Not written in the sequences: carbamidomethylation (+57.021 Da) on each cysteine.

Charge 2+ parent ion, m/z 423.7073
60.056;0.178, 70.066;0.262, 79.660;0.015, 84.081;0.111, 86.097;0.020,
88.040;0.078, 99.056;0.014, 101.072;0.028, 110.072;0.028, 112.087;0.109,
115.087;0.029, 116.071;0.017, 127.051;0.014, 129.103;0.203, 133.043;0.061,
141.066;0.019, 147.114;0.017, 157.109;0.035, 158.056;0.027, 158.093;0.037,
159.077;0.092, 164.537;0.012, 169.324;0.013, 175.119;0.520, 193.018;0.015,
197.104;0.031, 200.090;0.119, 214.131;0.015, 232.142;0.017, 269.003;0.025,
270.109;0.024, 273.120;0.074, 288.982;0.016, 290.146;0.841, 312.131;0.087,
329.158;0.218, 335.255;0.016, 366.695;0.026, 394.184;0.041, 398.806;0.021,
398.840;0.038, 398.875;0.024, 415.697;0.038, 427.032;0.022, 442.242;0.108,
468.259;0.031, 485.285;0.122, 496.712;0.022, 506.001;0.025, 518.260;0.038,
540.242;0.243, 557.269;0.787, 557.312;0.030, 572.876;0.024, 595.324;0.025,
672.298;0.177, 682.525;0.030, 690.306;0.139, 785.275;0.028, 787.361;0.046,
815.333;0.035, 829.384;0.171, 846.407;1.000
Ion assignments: 175.119 -> y1 +R, 290.146 -> y2 +D, 518.260 -> y4 +ID, 690.306 -> y6 +GD, 214.131 -> b2 +RG, 329.158 -> b3 +D, 442.242 -> b4 +I, 557.269 -> b5 +D, 672.298 -> b6 +D, 157.109 -> y1-H2O, 158.093 -> y1-NH3, 273.120 -> y2-NH3, 197.104 -> b2-NH3, 312.131 -> b3-NH3, 540.242 -> b5-NH3, 846.407 -> precursor, 86.097 -> immonium L/I, 88.040 -> immonium D, 112.087 -> immonium R-NH3
Interpretation: RGDIDDR
Probability: 99%
PTMs: none
Formula: C32H55N13O14
Mass error: +1.1 ppm
Matched intensity: 68%
Cleavages seen: 6 of 6
Protein: Chaperonin GroEL (groL, A0A0B7GQ81)
Order taken from the database: none

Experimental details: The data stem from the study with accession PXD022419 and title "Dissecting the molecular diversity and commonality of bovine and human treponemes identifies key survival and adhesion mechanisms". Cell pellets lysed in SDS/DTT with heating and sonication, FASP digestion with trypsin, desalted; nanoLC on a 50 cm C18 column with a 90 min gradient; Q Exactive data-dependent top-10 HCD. Sample conditions: organism: Treponema phagedenis; material: cell pellet. The protease used was trypsin. Run on Q Exactive.